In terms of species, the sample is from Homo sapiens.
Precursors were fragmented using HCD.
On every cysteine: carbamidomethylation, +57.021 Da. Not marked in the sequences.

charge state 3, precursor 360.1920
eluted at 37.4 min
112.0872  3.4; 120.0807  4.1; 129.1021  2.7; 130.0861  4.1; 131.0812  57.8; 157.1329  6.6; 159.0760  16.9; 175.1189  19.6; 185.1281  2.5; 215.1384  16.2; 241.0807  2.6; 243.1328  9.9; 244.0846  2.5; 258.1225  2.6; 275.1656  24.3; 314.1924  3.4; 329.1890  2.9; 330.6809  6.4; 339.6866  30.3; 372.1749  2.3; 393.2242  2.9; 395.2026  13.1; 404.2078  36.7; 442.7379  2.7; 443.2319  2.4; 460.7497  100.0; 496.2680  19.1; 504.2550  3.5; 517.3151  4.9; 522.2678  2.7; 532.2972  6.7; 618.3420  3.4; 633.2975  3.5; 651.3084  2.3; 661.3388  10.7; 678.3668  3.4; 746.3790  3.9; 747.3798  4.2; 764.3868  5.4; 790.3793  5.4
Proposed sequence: SALEEAFRR
Match probability: 99%
Alternative assignments: nothing close
Modifications: none
Molecular formula: C46H75N15O15
Theoretical neutral mass: 1077.5567 Da
Species: Homo sapiens
Residues the ladder does not order: A6-R8
Assignments:
112.0872  3.4 = immonium R-NH3; 120.0807  4.1 = immonium F; 129.1021  2.7 = none; 130.0861  4.1 = none; 131.0812  57.8 = a(2); 157.1329  6.6 = internal AL-CO; 159.0760  16.9 = b(2); 175.1189  19.6 = y(1); 185.1281  2.5 = internal AL; 215.1384  16.2 = internal LE-CO; 241.0807  2.6 = none; 243.1328  9.9 = internal LE; 244.0846  2.5 = none; 258.1225  2.6 = none; 275.1656  24.3 = y(4) 2+; 314.1924  3.4 = y(2)-NH3; 329.1890  2.9 = none; 330.6809  6.4 = y(5)-H2O 2+; 339.6866  30.3 = y(5) 2+; 372.1749  2.3 = internal LEE; 393.2242  2.9 = none; 395.2026  13.1 = y(6)-H2O 2+; 404.2078  36.7 = y(6) 2+; 442.7379  2.7 = none; 443.2319  2.4 = none; 460.7497  100.0 = y(7) 2+; 496.2680  19.1 = y(8) 2+; 504.2550  3.5 = internal EAFR; 517.3151  4.9 = none; 522.2678  2.7 = none; 532.2972  6.7 = y(4)-NH3; 618.3420  3.4 = none; 633.2975  3.5 = none; 651.3084  2.3 = none; 661.3388  10.7 = y(5)-NH3; 678.3668  3.4 = y(5); 746.3790  3.9 = none; 747.3798  4.2 = none; 764.3868  5.4 = none; 790.3793  5.4 = y(6)-NH3